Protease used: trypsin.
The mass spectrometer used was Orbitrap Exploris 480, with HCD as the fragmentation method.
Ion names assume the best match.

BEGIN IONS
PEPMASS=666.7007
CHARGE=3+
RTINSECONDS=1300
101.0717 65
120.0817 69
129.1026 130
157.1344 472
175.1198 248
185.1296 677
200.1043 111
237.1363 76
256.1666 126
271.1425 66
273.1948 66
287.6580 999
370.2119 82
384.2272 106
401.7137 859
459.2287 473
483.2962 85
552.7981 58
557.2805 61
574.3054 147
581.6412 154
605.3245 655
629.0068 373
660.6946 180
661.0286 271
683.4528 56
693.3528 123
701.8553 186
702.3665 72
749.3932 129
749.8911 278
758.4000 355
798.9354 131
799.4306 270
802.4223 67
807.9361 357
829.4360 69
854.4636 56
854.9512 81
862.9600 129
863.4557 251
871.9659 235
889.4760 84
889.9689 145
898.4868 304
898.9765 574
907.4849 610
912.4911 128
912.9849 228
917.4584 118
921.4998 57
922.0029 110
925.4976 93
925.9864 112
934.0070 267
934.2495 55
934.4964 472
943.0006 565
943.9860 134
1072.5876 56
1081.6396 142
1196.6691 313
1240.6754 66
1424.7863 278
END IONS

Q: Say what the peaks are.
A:
- y4 2+, 287.6580
- y6 2+, 401.7137
- b2, 185.1296
- y15 3+, 605.3245
- y15 2+, 907.4849
- y15-NH3 2+, 898.9765
- y16 2+, 943.0006
- y7 2+, 459.2287
- a2, 157.1344
- y16-NH3 2+, 934.4964
- y16 3+, 629.0068
- y13 2+, 807.9361
- y12 2+, 758.4000
- b11, 1196.6691
- y15-H2O 2+, 898.4868
- y12-NH3 2+, 749.8911
- b13, 1424.7863
- precursor-NH3 3+, 661.0286
- y13-NH3 2+, 799.4306
- y16-H2O 2+, 934.0070
- y14-NH3 2+, 863.4557
- y1, 175.1198
- y14 2+, 871.9659
- b16 2+ M+1, 912.9849
- y11 2+, 701.8553
- precursor-H2O 3+, 660.6946
- y4, 574.3054
- b10, 1081.6396
- y13-H2O 2+, 798.9354
- y12-H2O 2+, 749.3932
- y14-H2O 2+, 862.9600
- b16 2+, 912.4911
- b3, 256.1666
- y11-NH3 2+, 693.3528
- y7, 917.4584
- internal-AQ, 200.1043
- b4, 384.2272
- b5, 483.2962
- internal-AAQV, 370.2119
- y6, 802.4223
- internal-AAQ, 271.1425
- Q immonium, 101.0717
- y4-NH3, 557.2805

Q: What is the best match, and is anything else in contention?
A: IAAQVLLTRDDLDNRER
ID confidence: 99%
Other candidates: none